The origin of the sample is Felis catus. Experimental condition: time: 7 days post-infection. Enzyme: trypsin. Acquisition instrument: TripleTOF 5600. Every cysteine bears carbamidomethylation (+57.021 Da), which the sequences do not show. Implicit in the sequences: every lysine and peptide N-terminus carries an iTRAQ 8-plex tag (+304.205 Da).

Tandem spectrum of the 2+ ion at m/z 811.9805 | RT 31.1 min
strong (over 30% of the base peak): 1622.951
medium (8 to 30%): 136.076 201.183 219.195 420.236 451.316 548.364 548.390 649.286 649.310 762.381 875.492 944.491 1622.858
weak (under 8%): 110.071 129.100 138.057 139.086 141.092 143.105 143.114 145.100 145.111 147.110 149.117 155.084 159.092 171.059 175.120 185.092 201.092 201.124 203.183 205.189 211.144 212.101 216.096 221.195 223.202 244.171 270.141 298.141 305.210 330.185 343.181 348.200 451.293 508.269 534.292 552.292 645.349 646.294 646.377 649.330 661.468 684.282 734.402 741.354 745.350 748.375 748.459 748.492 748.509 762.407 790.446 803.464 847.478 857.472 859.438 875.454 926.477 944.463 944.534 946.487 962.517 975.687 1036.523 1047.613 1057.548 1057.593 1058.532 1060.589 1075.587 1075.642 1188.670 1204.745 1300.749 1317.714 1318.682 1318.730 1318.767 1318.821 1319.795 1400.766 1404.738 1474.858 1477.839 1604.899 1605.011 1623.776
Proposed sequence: DNDLISLPK (0.99)
Molecular formula: C58[13C]14H123N17[15N]2O22; Backbone bonds with an ion: 8 of 8; From protein: Disease resistance R13L4/SHOC-2-like LRR domain-containing protein (RSU1, A0ABI7YT75); Location: 166-174; Measured neutral mass: 1621.946 Da; Stretches of unproven order: none
Peak annotations:
420.236	b1
451.316	y1
534.292	b2
548.364	y2
649.310	b3
661.468	y3
734.402	a4
748.492	y4
762.381	b4
803.464	precursor-NH3^2+
847.478	a5
857.472	b5-H2O
875.492	b5
944.491	b6-H2O
962.517	b6
1057.593	b7-H2O
1075.587	b7
1622.951	precursor